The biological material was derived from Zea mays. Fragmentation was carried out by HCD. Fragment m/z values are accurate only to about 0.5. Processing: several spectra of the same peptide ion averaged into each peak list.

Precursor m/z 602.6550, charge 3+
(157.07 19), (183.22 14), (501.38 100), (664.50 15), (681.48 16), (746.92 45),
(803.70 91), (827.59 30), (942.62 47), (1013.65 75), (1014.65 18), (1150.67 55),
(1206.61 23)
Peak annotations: {"501.38": "y5", "827.59": "y8 +VQV", "942.62": "y9 +D", "1013.65": "y10 +A", "1150.67": "y11 +H", "746.92": "y14++ +DQV", "803.70": "y15++ +I", "1206.61": "b11", "183.22": "b2-H2O", "1014.65": "y10 M+1"}
Best hit: AEIDQVHADVQVLAAAR [99%]
Elemental formula: C77H128N24O26; Theoretical neutral mass: 1804.9432 Da; Share of listed intensity explained: 91%; Residues whose order the peaks leave open: A1-E2, D4-V6, V10-Q11, L13-R17